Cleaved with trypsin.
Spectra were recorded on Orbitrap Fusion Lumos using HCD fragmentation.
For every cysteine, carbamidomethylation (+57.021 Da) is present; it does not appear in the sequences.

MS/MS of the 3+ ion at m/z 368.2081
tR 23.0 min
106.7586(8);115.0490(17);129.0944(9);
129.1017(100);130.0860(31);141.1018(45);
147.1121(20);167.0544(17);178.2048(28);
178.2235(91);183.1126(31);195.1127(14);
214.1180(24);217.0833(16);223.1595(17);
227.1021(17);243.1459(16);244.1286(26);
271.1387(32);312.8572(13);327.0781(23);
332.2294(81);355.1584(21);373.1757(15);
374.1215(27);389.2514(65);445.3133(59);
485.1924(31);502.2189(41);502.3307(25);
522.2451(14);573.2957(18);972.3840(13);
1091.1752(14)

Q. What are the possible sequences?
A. KDEEVLK[GG]K - 99%

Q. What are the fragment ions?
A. y1-H2O (129.10) | y1-NH3 (130.09) | y1 (147.11) | b2-NH3 (227.10) | b2 (244.13) | b3-H2O (355.16) | b3 (373.18) | DEE internal (374.12) | y2 (389.25) | b4-NH3 (485.19) | b4 (502.22) | y3 (502.33)

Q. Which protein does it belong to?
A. ATP-dependent RNA helicase DDX39A (DDX39A, O00148), residues 155 to 162; it is shared, with other genes numbering 1.